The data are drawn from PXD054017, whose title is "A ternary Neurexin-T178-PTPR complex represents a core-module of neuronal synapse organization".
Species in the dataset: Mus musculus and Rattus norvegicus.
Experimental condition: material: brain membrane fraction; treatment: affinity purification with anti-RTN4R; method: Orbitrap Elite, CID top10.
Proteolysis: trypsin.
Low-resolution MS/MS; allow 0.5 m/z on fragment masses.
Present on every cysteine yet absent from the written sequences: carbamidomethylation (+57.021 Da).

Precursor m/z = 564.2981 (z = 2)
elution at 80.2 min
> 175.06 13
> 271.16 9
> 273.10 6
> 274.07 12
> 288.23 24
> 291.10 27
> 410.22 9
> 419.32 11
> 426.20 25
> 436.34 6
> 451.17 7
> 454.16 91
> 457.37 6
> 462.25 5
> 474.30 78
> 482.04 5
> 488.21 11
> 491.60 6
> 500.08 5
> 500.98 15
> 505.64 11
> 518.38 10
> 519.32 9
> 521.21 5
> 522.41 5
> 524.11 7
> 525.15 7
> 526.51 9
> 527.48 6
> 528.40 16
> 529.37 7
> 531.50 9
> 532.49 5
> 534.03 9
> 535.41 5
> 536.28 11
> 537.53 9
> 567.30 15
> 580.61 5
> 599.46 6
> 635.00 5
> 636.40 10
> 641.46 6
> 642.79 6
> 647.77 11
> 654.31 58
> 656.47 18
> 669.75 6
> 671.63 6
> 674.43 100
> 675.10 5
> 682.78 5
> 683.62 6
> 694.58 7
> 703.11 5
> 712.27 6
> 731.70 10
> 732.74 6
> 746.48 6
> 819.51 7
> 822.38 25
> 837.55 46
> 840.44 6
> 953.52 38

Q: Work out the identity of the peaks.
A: 175.06 y1, 271.16 y2-NH3, 273.10 b2-H2O, 288.23 y2, 291.10 b2, 410.22 y6-H2O²⁺, 419.32 y6²⁺, 426.20 a3, 436.34 b3-H2O, 454.16 b3, 457.37 y3-NH3, 474.30 y3, 500.98 y7²⁺, 567.30 b4, 636.40 b5-H2O, 654.31 b5, 656.47 y5-H2O, 674.43 y5, 819.51 y6-H2O, 822.38 b6-H2O, 837.55 y6, 840.44 b6, 953.52 b7

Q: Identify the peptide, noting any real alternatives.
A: [+27.9949]-VYYLSWLR
ID confidence: fairly high

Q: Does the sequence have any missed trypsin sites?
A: No missed sites.

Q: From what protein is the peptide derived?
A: Traf2 and NCK-interacting protein kinase (Tnik, P83510, Mus musculus), residues 1075 to 1082; number of other genes with the same peptide: 7.

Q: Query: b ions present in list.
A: b2, b3, b4, b5, b6 and b7.